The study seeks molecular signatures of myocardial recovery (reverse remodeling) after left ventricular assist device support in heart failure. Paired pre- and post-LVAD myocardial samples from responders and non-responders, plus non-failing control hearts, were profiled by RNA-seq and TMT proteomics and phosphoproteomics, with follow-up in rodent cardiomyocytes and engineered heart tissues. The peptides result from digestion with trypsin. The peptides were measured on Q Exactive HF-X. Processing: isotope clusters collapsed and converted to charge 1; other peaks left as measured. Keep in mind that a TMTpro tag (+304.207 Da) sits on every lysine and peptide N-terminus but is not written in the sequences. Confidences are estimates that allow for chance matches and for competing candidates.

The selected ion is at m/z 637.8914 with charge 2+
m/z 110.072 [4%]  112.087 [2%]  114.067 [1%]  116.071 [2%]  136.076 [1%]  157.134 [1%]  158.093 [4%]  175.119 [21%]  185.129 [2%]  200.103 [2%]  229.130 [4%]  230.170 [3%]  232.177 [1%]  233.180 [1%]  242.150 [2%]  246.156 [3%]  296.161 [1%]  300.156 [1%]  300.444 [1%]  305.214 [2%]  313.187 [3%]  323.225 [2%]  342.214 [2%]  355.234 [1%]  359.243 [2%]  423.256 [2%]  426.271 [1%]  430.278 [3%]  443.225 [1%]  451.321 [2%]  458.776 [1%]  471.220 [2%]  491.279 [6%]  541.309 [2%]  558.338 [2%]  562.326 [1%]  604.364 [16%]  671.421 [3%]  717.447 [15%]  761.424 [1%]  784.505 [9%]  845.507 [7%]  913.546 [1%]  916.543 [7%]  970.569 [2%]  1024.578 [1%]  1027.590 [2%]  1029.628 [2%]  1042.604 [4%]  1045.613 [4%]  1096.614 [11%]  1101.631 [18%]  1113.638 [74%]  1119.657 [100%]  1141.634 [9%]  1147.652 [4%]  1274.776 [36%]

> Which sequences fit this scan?
GELLQALAR [99%]

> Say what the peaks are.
{"175.119": "y1", "246.156": "y2", "359.243": "y3", "430.278": "y4", "558.338": "y5", "671.421": "y6", "784.505": "y7", "913.546": "y8", "491.279": "b2", "604.364": "b3", "717.447": "b4", "845.507": "b5", "916.543": "b6", "1029.628": "b7", "158.093": "y1-NH3", "229.130": "y2-NH3", "342.214": "y3-NH3", "541.309": "y5-NH3", "1274.776": "precursor", "313.187": "int. LQA", "355.234": "int. LLQ", "426.271": "int. LLQA", "112.087": "Imm-R-NH3", "305.214": "intact tag"}

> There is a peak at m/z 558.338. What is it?
m/z 558.338 is due to y5, that is, the last 5 residues (QALAR), charge 1+.

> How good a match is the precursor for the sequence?
Compared with the calculated m/z (637.8912), the error amounts to +0.3 ppm.

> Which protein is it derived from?
Tripartite motif-containing protein 54 (TRIM54, Q9BYV2), residues 229 to 237.

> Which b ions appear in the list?
b2, b3, b4, b5, b6 and b7.